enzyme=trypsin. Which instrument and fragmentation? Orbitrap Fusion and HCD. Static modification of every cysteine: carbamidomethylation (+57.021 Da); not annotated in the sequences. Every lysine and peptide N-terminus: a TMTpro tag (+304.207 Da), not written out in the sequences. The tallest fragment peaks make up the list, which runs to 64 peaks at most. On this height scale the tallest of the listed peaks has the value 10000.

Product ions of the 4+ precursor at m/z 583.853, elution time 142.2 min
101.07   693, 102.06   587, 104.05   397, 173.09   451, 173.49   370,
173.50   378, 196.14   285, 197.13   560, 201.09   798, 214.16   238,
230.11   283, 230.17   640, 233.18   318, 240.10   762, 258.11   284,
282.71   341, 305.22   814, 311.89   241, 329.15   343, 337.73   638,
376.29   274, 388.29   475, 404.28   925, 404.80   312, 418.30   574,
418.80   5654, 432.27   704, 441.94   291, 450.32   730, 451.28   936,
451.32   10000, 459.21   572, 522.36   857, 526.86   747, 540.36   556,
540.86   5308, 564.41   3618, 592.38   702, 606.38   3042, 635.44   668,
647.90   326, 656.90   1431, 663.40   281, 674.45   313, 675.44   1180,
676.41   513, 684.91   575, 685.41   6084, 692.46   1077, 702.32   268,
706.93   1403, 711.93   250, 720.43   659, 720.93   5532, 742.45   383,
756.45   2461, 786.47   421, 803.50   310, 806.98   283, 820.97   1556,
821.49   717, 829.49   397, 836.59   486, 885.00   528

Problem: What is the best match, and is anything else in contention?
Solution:
1. VKPFMTGAAEQIK (99%)

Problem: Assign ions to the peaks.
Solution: 451.32 = y1, 564.41 = y2, 282.71 = y2^2+, 692.46 = y3, 404.28 = b1, 836.59 = b2, 418.80 = b2^2+, 540.86 = b4^2+, 606.38 = b5^2+, 656.90 = b6^2+, 685.41 = b7^2+, 720.93 = b8^2+, 756.45 = b9^2+, 820.97 = b10^2+, 885.00 = b11^2+, 674.45 = y3-H2O, 675.44 = y3-NH3, 803.50 = y4-H2O, 647.90 = b6-H2O^2+, 676.41 = b7-H2O^2+, 711.93 = b8-H2O^2+, 376.29 = a1, 173.09 = int. AE-CO, 201.09 = int. AE, 230.11 = int. TGA, 240.10 = int. EQ-H2O, 258.11 = int. EQ, 329.15 = int. AEQ, 101.07 = imm Q, 102.06 = imm E, 104.05 = imm M, 305.22 = whole tag

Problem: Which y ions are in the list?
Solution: y1, y2 and y3.

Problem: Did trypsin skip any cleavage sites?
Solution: Count: 0.